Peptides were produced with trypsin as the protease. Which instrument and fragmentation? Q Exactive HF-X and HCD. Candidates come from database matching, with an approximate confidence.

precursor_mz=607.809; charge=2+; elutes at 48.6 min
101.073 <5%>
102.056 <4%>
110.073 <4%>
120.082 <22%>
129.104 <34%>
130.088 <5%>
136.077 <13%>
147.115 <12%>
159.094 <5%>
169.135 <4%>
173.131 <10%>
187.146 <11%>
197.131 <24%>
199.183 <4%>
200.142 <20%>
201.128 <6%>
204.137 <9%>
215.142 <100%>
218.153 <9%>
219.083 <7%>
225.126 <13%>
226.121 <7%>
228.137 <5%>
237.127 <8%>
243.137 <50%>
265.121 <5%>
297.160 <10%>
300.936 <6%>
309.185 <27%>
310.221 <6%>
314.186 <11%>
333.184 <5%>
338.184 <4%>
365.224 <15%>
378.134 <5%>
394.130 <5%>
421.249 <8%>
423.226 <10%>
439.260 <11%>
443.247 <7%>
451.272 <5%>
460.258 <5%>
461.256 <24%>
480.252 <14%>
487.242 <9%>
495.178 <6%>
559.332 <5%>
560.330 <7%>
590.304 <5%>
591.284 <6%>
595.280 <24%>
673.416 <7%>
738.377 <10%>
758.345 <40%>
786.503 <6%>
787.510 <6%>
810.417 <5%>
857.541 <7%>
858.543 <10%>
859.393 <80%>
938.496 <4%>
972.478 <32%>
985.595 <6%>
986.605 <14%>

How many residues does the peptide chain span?
The peptide has 10 residues.

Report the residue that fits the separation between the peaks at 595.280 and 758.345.
It works out to 163.065, which fits tyrosine (Y) (residue mass 163.063).

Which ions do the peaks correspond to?
a1 102.056; imm. F 120.082; y1-H2O 129.104; y1-NH3 130.088; imm. Y 136.077; y1 147.115; y2-H2O 200.142; y2-NH3 201.128; a2 215.142; y2 218.153; b2-H2O 225.126; internal TY-CO 237.127; b2 243.137; internal TY 265.121; y3 365.224; internal DDF 378.134; internal YDD 394.130; b4-H2O 439.260; y4 480.252; internal TYDD 495.178; y5 595.280; y6 758.345; y7 859.393; y8 972.478

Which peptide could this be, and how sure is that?
ELITYDDFAK 99%
Looks chimeric with: LSHISTGGGASLEYLEGK (3+), giving y2 204.137; b3 338.184; b4 451.272; y6 738.377; b9 810.417; y8 938.496